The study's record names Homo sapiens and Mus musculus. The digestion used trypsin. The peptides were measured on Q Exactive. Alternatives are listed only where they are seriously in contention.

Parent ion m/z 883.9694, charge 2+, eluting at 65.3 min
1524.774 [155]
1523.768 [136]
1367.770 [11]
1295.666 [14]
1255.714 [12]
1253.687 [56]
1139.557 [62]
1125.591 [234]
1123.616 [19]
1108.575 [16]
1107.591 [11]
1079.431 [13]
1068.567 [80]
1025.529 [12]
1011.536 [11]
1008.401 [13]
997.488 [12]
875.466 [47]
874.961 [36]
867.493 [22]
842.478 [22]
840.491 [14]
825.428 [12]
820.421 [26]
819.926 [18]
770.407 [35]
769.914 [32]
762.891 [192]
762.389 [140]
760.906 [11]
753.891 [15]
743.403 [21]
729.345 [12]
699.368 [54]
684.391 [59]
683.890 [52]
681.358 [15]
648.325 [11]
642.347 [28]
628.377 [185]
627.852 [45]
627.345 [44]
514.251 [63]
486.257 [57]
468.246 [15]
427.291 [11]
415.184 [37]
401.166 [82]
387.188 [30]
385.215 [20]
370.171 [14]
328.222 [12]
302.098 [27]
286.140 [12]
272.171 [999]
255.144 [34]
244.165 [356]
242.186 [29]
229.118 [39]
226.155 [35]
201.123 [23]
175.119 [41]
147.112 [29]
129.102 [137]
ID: VEGDLKGPEVDIRDPK (prob. 99%)
Formula: C76H127N21O27 | Error: +1.8 ppm | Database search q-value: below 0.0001 | Species: Homo sapiens | Order not fixed by the main ion series: V1-E2, I12-D14
Fragment ions:
147.112	y1
244.165	y2
628.377	y5
743.403	y6
842.478	y7
486.257	y8^2
1068.567	y9
1125.591	y10
1253.687	y11
627.345	y11^2
683.890	y12^2
769.914	y14^2
229.118	b2
286.140	b3
401.166	b4
514.251	b5
642.347	b6
699.368	b7
1139.557	b11
1523.768	b14
762.389	b14^2
129.102	y1-H2O
226.155	y2-H2O
760.906	y14-H2O^2
825.428	y15-H2O^2
681.358	b7-H2O
201.123	a2
874.961	prec-H2O^2
242.186	internal LK
302.098	internal EGD
415.184	internal EGDL
627.852	y11^2 13C
684.391	y12^2 13C
762.891	b14^2 13C
875.466	prec-H2O^2 13C
1524.774	b14 13C